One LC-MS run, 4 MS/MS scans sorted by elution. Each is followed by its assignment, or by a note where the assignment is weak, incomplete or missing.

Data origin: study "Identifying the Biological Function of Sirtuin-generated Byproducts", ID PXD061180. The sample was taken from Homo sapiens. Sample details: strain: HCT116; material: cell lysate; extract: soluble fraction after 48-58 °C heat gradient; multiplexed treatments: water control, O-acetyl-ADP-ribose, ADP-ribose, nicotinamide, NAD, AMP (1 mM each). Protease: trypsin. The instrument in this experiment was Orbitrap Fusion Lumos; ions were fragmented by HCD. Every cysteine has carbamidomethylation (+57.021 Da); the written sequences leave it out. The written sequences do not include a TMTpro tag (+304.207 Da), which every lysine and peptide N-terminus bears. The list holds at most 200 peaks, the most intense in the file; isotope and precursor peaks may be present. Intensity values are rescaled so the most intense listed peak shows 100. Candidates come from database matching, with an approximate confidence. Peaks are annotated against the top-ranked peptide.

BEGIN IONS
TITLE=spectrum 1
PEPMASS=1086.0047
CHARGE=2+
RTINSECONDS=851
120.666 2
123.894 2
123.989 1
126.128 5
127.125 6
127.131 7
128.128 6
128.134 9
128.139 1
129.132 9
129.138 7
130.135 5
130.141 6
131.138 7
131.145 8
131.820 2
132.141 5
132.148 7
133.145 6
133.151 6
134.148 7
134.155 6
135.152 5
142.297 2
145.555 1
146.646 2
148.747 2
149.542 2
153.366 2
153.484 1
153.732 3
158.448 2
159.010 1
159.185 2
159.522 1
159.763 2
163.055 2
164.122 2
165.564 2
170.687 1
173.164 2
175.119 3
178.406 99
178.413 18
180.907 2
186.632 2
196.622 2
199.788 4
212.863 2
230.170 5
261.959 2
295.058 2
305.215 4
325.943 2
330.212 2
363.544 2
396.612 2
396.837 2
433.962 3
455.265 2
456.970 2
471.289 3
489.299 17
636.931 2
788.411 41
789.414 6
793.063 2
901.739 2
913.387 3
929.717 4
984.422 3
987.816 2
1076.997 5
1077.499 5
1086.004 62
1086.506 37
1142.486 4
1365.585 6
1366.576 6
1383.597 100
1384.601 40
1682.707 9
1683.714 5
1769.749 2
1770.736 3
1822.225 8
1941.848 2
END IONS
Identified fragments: reporter 126.128, reporter 127.125, reporter 127.131, reporter 128.128, reporter 128.134, reporter 128.139, reporter 129.132, reporter 129.138, reporter 130.135, reporter 130.141, reporter 131.138, reporter 131.145, reporter 132.141, reporter 132.148, reporter 133.145, reporter 133.151, reporter 134.148, reporter 134.155, reporter 135.152, y1 175.119, tag ion 305.215, b2-H2O 471.289, b2 489.299, b5 788.411, b5 M+1 789.414, y8 913.387, y9 984.422, precursor-H2O 2+ 1076.997, precursor-H2O 2+ M+1 1077.499, precursor 2+ 1086.004, precursor 2+ M+1 1086.506, y11 1142.486, y14-H2O 1365.585, y14-NH3 1366.576, y14 1383.597, y14 M+1 1384.601, y17 1682.707, y17 M+1 1683.714, y18 1769.749
Peptide matches: {"PSPSDPGSGTATMMNSSSR": "90%"}

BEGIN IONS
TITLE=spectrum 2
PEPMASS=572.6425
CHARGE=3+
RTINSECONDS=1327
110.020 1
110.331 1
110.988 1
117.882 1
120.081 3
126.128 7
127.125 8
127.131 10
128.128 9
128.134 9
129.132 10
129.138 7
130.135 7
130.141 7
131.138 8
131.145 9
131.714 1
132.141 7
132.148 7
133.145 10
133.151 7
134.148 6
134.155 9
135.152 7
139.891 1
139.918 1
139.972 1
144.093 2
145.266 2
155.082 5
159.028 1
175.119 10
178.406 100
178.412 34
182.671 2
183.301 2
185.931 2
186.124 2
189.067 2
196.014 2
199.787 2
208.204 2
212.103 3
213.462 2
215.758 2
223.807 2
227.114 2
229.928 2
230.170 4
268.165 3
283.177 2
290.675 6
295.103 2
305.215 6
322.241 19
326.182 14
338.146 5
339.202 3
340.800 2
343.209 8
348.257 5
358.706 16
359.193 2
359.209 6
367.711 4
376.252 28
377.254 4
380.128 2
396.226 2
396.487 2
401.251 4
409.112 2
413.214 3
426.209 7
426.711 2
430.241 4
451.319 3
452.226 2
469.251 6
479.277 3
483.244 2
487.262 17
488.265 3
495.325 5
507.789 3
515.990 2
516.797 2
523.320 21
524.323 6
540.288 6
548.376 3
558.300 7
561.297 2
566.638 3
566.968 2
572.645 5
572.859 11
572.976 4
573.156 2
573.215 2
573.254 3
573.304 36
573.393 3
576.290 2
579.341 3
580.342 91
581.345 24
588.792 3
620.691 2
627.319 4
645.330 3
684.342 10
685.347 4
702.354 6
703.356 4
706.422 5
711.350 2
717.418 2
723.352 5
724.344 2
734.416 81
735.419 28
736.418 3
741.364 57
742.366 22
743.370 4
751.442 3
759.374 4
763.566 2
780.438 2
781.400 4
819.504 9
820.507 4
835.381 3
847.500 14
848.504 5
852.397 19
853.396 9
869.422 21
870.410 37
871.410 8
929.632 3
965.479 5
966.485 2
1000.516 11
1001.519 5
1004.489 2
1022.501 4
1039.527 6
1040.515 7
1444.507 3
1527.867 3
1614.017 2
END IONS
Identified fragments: no assignments
Peptide matches: none found

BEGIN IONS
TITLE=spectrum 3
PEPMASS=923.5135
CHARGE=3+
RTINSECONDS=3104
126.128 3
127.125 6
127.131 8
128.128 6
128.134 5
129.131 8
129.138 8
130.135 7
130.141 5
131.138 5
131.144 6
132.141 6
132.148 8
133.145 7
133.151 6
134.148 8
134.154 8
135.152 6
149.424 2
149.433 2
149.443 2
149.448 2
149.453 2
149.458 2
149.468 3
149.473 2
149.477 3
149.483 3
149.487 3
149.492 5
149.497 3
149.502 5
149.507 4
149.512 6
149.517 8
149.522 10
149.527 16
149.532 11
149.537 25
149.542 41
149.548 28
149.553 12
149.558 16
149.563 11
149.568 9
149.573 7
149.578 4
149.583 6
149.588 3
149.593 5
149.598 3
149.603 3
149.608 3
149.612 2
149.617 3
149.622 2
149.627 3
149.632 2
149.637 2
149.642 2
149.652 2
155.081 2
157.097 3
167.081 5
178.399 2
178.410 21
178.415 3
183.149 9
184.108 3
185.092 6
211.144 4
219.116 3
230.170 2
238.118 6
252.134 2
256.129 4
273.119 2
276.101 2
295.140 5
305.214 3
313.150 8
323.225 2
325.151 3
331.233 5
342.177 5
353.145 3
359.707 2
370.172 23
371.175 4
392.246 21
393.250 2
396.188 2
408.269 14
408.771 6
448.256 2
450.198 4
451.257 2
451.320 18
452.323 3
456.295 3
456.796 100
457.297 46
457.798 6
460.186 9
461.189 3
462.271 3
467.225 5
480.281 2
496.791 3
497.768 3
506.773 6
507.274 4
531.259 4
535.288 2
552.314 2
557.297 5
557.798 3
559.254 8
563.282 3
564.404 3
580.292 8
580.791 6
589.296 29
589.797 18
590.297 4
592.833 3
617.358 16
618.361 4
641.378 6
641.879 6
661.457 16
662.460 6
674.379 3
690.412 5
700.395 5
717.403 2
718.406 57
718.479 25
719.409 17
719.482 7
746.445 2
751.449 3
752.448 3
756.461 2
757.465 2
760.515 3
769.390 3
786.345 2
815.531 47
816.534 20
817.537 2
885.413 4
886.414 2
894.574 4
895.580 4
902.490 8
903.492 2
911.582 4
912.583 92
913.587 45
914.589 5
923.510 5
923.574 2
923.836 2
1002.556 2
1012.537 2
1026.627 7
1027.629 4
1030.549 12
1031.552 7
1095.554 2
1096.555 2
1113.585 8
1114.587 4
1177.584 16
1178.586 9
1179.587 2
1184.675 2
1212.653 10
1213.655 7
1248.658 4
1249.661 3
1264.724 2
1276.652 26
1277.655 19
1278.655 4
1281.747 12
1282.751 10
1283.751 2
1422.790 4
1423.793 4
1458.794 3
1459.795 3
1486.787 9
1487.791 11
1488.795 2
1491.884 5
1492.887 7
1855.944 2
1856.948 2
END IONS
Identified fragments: reporter 126.128, reporter 127.125, reporter 127.131, reporter 128.128, reporter 128.134, reporter 129.131, reporter 129.138, reporter 130.135, reporter 130.141, reporter 131.138, reporter 131.144, reporter 132.141, reporter 132.148, reporter 133.145, reporter 133.151, reporter 134.148, reporter 134.154, reporter 135.152, internal-PG 155.081, internal-PS-CO 157.097, internal-PS-H2O 167.081, internal-PL-CO 183.149, internal-PS 185.092, internal-PL 211.144, internal-PSA-H2O 238.118, internal-PPG 252.134, internal-PSA 256.129, internal-SAN 273.119, internal-QM[Oxidation] 276.101, internal-PSQ-H2O 295.140, tag ion 305.214, internal-PSQ 313.150, y3 2+ 331.233, internal-PSAN 370.172, internal-PSAN M+1 371.175, b1 392.246, b1 M+1 393.250, y5 2+ 408.269, y5 2+ M+1 408.771, y1 451.320, y1 M+1 452.323, y6 2+ 456.796, y6 2+ M+1 457.297, y6 2+ M+2 457.798, internal-PSQM[Oxidation] 460.186, internal-PSQM[Oxidation] M+1 461.189, internal-PPGPL 462.271, internal-PSANP 467.225, internal-PSQM[Oxidation]V 559.254, y2 564.404, b3 617.358, b3 M+1 618.361, y10 2+ 641.378, y10 2+ M+1 641.879, y3 661.457, y3 M+1 662.460, a4 690.412, b4-H2O 700.395, b4 718.406, y4 718.479, b4 M+1 719.409, y4 M+1 719.482, y12 2+ 746.445, y5 815.531, y5 M+1 816.534, y5 M+2 817.537, b6 902.490, b6 M+1 903.492, y6 912.583, y6 M+1 913.587, y6 M+2 914.589, a7 1002.556, b7-H2O 1012.537, y7 1026.627, y7 M+1 1027.629, b7 1030.549, b7 M+1 1031.552, b8-CH4SO 1113.585, b8-CH4SO M+1 1114.587, b8 1177.584, b8 M+1 1178.586, b8 M+2 1179.587, b9-CH4SO 1212.653, b9-CH4SO M+1 1213.655, a9 1248.658, a9 M+1 1249.661, y10-NH3 1264.724, b9 1276.652, b9 M+1 1277.655, b9 M+2 1278.655, y10 1281.747, y10 M+1 1282.751, y10 M+2 1283.751, b11-CH4SO 1422.790, b11-CH4SO M+1 1423.793, a11 1458.794, a11 M+1 1459.795, b11 1486.787, b11 M+1 1487.791, b11 M+2 1488.795, y12 1491.884, y12 M+1 1492.887, b15 1855.944, b15 M+1 1856.948
Peptide matches: {"SPQTPSQM[Oxidation]VPLPSANPPGPLK via the M+1 peak": "99%"}

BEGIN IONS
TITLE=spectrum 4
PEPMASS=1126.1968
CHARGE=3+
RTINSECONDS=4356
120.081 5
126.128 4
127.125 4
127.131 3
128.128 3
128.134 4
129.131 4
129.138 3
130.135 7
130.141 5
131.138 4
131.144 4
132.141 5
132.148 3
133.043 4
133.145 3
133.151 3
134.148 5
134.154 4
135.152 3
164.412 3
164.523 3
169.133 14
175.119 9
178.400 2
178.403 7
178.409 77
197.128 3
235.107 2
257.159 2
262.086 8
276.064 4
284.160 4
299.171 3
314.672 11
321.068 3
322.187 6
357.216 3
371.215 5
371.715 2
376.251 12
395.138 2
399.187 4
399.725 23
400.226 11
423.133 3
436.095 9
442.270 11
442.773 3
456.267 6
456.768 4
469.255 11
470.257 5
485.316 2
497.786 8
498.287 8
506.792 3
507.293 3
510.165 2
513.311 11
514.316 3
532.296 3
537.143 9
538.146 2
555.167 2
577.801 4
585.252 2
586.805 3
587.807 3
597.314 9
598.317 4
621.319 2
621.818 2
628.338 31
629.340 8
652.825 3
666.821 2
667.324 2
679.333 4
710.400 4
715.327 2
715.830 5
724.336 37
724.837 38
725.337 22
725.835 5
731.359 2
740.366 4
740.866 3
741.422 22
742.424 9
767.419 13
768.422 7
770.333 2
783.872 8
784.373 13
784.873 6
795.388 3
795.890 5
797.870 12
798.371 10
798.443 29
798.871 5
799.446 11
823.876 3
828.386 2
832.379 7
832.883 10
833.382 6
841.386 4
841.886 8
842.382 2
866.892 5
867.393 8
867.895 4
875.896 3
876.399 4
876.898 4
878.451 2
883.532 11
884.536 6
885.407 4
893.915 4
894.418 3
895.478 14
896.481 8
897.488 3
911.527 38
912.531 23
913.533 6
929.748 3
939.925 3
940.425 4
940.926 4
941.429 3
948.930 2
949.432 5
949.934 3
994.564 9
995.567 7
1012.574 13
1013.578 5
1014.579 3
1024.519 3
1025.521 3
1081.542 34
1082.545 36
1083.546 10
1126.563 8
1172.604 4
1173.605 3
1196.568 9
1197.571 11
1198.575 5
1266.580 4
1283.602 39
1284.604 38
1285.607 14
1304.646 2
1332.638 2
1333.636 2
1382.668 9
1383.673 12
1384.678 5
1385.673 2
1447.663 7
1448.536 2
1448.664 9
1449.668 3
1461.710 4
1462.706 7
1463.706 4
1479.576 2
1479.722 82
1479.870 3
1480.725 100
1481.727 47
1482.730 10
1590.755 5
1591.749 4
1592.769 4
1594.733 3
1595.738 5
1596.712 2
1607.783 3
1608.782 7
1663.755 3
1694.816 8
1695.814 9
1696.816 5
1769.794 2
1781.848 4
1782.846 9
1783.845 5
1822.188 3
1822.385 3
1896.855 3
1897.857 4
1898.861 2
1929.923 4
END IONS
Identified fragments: imm. F 120.081, reporter 126.128, reporter 127.125, reporter 127.131, reporter 128.128, reporter 128.134, reporter 129.131, reporter 129.138, reporter 130.135, reporter 130.141, reporter 131.138, reporter 131.144, reporter 132.141, reporter 132.148, imm. C(cam) 133.043, reporter 133.145, reporter 133.151, reporter 134.148, reporter 134.154, reporter 135.152, internal-PV-CO 169.133, y1 175.119, internal-PV 197.128, internal-FS 235.107, b2 2+ 257.159, internal-TC 262.086, internal-CD 276.064, internal-PVS 284.160, internal-QGL 299.171, b3 2+ 314.672, internal-CC 321.068, y2 322.187, b4 2+ 371.215, b4 2+ M+1 371.715, b1 376.251, internal-PVSD 399.187, b5 2+ 399.725, b5 2+ M+1 400.226, internal-CDF 423.133, internal-CCD 436.095, b6 2+ 456.267, b6 2+ M+1 456.768, y3 469.255, y3 M+1 470.257, a2 485.316, b7-H2O 2+ 497.786, b7-H2O 2+ M+1 498.287, b7 2+ 506.792, b7 2+ M+1 507.293, internal-CDFS 510.165, b2 513.311, b2 M+1 514.316, internal-TCCD 537.143, internal-TCCD M+1 538.146, b8-H2O 2+ 577.801, internal-PVSDGE 585.252, b8 2+ 586.805, y4 597.314, y4 M+1 598.317, b3 628.338, b3 M+1 629.340, b9 2+ 666.821, b9 2+ M+1 667.324, y5 710.400, b10-H2O 2+ 715.327, b10-H2O 2+ M+1 715.830, b10 2+ 724.336, b10 2+ M+1 724.837, b10 2+ M+2 725.337, b10 2+ M+3 725.835, y13-H2O 2+ 731.359, y13 2+ 740.366, y13 2+ M+1 740.866, b4 741.422, b4 M+1 742.424, y6 767.419, y6 M+1 768.422, y14-H2O 2+ 795.388, y14-H2O 2+ M+1 795.890, b11 2+ 797.870, b11 2+ M+1 798.371, b5 798.443, b11 2+ M+2 798.871, b5 M+1 799.446, b12-H2O 2+ 832.379, b12-H2O 2+ M+1 832.883, b12-H2O 2+ M+2 833.382, b12 2+ 841.386, b12 2+ M+1 841.886, b12 2+ M+2 842.382, b13-H2O 2+ 875.896, b13-H2O 2+ M+1 876.399, b13-H2O 2+ M+2 876.898, y7-NH3 878.451, a6 883.532, a6 M+1 884.536, y7 895.478, y7 M+1 896.481, y7 M+2 897.488, b6 911.527, b6 M+1 912.531, b6 M+2 913.533, b14-H2O 2+ 939.925, b14-NH3 2+ 940.425, b14-NH3 2+ M+1 940.926, b14-NH3 2+ M+2 941.429, b14 2+ 948.930, b14 2+ M+1 949.432, b14 2+ M+2 949.934, b7-H2O 994.564, b7-H2O M+1 995.567, b7 1012.574, b7 M+1 1013.578, b7 M+2 1014.579, y8 1024.519, y8 M+1 1025.521, y9 1081.542, y9 M+1 1082.545, y9 M+2 1083.546, b8 1172.604, b8 M+1 1173.605, y10 1196.568, y10 M+1 1197.571, y10 M+2 1198.575, y11-NH3 1266.580, y11 1283.602, y11 M+1 1284.604, y11 M+2 1285.607, a9 1304.646, b9 1332.638, b9 M+1 1333.636, y12 1382.668, y12 M+1 1383.673, y12 M+2 1384.678, y12 M+3 1385.673, b10 1447.663, b10 M+1 1448.664, b10 M+2 1449.668, y13-H2O 1461.710, y13-NH3 1462.706, y13-NH3 M+1 1463.706, y13 1479.722, y13 M+1 1480.725, y13 M+2 1481.727, y13 M+3 1482.730, y14-NH3 1590.755, y14-NH3 M+1 1591.749, b11 1594.733, b11 M+1 1595.738, y14 1607.783, y14 M+1 1608.782, b12-H2O 1663.755, y15 1694.816, y15 M+1 1695.814, y15 M+2 1696.816, y16 1781.848, y16 M+1 1782.846, y16 M+2 1783.845, b14 1896.855, b14 M+1 1897.857, b14 M+2 1898.861
Peptide matches: {"AHDLGITCCDFSSQPVSDGEQGLQFFR via the M+1 peak": "99%"}